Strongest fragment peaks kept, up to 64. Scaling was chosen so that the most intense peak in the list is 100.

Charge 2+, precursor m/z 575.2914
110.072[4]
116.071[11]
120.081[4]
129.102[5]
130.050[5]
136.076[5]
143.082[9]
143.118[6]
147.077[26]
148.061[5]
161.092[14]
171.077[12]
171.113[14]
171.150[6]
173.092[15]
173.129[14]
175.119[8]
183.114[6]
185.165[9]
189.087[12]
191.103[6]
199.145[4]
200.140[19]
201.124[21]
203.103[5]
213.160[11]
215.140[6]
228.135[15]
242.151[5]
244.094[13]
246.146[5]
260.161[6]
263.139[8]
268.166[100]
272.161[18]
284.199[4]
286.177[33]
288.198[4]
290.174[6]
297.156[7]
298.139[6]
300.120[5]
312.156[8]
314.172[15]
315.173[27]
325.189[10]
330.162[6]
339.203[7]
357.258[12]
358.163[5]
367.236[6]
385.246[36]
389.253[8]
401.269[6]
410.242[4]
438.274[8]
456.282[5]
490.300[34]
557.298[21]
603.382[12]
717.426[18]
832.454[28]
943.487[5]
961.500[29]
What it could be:
#1 STEDNITTIR	confident, 99%
Molecular formula: C46H80N14O20
Precursor error: +0.8 ppm
Explained intensity: 23%
Bond coverage: 7 of 9
Species: Danio rerio
Termini: one end was not made by the enzyme
Order not shown by the fragments: S1-T2, T8-I9
Assignments:
y1	175.119
y3	389.253
y4	490.300
y5	603.382
y6	717.426
y7	832.454
y8	961.500
b2	189.087
y8-H2O	943.487
b2-H2O	171.077
b3-H2O	300.120
a2	161.092

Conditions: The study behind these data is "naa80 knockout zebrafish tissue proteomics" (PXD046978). Source species: Danio rerio. The sample: material: gut; genotype: wild type. For digestion, trypsin was used. Recorded with HCD fragmentation (instrument: Orbitrap Exploris 480).